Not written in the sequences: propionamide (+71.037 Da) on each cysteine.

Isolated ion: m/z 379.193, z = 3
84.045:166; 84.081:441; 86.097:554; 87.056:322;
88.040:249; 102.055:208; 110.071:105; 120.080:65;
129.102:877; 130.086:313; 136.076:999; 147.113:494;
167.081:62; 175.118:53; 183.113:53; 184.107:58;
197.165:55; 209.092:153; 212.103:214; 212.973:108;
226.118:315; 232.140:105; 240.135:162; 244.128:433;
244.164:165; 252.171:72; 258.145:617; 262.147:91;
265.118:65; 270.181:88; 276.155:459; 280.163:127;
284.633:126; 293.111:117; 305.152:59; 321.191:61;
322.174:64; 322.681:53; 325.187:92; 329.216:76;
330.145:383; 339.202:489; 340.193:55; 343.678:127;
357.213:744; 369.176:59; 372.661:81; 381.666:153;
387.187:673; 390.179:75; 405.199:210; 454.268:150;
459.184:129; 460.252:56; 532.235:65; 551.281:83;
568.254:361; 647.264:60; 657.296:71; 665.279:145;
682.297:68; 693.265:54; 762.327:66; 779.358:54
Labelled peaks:
* 147.113 = y1 +K
* 276.155 = y2 +E
* 405.199 = y3 +E
* 568.254 = y4 +Y
* 284.633 = y4 2+
* 682.297 = y5 +N
* 779.358 = y6 +P
* 390.179 = y6 2+
* 244.128 = b2 +DK
* 357.213 = b3 +L
* 454.268 = b4 +P
* 129.102 = y1-H2O
* 130.086 = y1-NH3
* 258.145 = y2-H2O
* 387.187 = y3-H2O
* 665.279 = y5-NH3
* 762.327 = y6-NH3
* 381.666 = y6-NH3 2+
* 226.118 = b2-H2O
* 339.202 = b3-H2O
* 340.193 = b3-NH3
* 551.281 = b5-NH3
* 88.040 = a1
* 329.216 = a3
* 184.107 = internal PN-CO
* 212.103 = internal PN
* 265.118 = internal YE-CO
* 293.111 = internal YE
* 325.187 = internal LPN
* 84.045 = immonium E-H2O
* 84.081 = immonium K-NH3
* 86.097 = immonium L/I
* 87.056 = immonium N
* 102.055 = immonium E
* 136.076 = immonium Y
Likeliest peptide: DKLPNYEEK (confidence 0.99)
Elemental formula: C50H78N12O18
Share of listed intensity explained: 79%
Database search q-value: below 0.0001
Source protein: Acireductone dioxygenase (ADI1, Q3ZBL1)
Location: 72-80
Organism: Bos taurus
Measured neutral mass: 1134.557 Da

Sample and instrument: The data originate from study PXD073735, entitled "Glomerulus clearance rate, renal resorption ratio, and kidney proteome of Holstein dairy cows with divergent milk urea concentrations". Organism: Bos taurus. The sample: strain: German Holstein; material: kidney cortex and medulla; medium: total mixed ration, 15% crude protein. The digest was prepared with trypsin. Instrument used: Q Exactive HF.